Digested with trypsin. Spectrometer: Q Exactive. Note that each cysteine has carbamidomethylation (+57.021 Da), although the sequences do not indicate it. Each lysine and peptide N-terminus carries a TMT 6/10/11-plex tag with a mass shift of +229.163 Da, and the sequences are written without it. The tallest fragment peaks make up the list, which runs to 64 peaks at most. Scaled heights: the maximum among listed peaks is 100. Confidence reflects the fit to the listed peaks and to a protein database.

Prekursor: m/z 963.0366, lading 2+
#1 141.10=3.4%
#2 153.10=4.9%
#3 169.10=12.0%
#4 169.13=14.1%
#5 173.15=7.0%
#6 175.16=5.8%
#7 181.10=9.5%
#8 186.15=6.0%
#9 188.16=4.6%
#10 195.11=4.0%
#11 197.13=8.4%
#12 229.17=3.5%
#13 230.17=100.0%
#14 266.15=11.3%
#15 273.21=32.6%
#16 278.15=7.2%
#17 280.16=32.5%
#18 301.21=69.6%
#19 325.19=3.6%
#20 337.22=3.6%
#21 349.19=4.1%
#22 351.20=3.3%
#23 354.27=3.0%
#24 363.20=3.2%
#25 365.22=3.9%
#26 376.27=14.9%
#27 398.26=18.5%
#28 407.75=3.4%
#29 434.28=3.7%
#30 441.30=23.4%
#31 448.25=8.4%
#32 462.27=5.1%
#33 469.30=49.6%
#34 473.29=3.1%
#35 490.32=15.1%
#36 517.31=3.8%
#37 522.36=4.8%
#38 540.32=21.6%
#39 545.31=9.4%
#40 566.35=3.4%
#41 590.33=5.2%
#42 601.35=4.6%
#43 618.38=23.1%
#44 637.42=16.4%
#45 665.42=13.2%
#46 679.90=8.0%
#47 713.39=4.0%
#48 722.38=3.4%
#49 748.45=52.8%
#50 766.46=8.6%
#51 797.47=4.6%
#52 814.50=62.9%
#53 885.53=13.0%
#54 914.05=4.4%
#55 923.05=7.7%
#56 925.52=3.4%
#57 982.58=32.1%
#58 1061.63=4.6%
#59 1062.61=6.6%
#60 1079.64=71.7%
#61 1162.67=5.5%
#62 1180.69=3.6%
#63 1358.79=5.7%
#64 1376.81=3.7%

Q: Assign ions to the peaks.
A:
141.10,internal PA-CO
169.10,internal PA
169.13,internal PV-CO
195.11,internal PP
197.13,internal PV
230.17,intact tag
266.15,internal PAP
273.21,a1
301.21,b1
325.19,internal PVQ
363.20,internal PPAP
365.22,internal PAPV
376.27,y1
398.26,b2
441.30,a3
462.27,internal PPAPV
469.30,b3
473.29,y2-NH3
490.32,y2
540.32,y8 2+
566.35,b4
590.33,internal PPAPVQ
601.35,y3-NH3
618.38,y3
637.42,a5
665.42,b5
679.90,y11-H3PO4 2+
748.45,b6-H3PO4
797.47,y5-NH3
814.50,y5
885.53,y6
914.05,parent-H3PO4 2+
982.58,y7
1062.61,y8-NH3
1079.64,y8
1162.67,y9-H3PO4
1358.79,y11-H3PO4

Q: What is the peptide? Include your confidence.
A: APAPVT[+79.9663]PPAPVQNK (prob. 99%)

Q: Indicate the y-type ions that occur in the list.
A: y1, y2, y3, y5, y6, y7 and y8.